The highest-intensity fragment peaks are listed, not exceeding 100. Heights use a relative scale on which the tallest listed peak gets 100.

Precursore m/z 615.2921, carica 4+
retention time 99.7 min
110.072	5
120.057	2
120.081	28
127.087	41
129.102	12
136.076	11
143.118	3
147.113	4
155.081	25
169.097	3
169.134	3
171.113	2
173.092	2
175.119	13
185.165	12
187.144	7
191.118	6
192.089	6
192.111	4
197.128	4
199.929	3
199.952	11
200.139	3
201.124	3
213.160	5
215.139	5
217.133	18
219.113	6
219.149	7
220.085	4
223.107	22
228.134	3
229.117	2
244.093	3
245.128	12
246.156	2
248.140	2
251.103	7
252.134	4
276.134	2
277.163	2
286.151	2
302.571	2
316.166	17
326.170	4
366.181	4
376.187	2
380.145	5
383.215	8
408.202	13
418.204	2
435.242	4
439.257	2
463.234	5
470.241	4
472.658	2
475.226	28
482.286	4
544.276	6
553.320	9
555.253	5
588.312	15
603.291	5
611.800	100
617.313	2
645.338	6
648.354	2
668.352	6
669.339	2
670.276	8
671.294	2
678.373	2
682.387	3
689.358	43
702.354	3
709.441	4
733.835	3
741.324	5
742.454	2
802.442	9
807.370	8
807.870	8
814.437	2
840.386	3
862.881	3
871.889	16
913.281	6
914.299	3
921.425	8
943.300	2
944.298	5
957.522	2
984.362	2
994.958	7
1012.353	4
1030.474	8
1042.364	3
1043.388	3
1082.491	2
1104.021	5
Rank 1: GPPFAFVEFEDPRDADDAVHAR
Match probability: 0.99
Other contenders: nothing close
Modifications: none; Formula: C110H156N30O35; Calculated mass: 2457.1349 Da; Mass error: +1.8 ppm; Share of listed intensity explained: 57%; Organism: Tenebrio molitor; Observed mass: 2457.139 Da; Residues the ladder does not order: G1-P2, E10-D11, P12-D16
What each peak is: 175.119 -> y1 +R, 246.156 -> y2 +A, 383.215 -> y3 +H, 192.111 -> y3++, 482.286 -> y4 +V, 553.320 -> y5 +A, 277.163 -> y5++, 668.352 -> y6 +D, 611.800 -> y11++, 408.202 -> y11+++, 733.835 -> y13++ +ED, 807.370 -> y14++ +F, 871.889 -> y15++ +E, 921.425 -> y16++ +V, 994.958 -> y17++ +F, 1030.474 -> y18++ +A, 1104.021 -> y19++ +F, 155.081 -> b2 +GP, 252.134 -> b3 +P, 470.241 -> b5 +FA, 617.313 -> b6 +F, 603.291 -> y11-NH3++, 862.881 -> y15-H2O++, 127.087 -> a2, 143.118 -> int AV-CO, 171.113 -> int AV, 191.118 -> int FA-CO, 201.124 -> int VE-CO, 217.133 -> int PF-CO, 219.113 -> int FA, 229.117 -> int VE, 245.128 -> int PF, 316.166 -> int PFA, 366.181 -> int FAF, 376.187 -> int FVE, 463.234 -> int PFAF, 555.253 -> int PRDAD, 670.276 -> int PRDADD, 110.072 -> Imm-H, 120.081 -> Imm-F, 807.870 -> y14++ isotope

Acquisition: The sample derives from Tenebrio molitor. Sample conditions: material: ovary; time: 1 days post-eclosion. enzyme=trypsin. Setup: Q Exactive HF, HCD.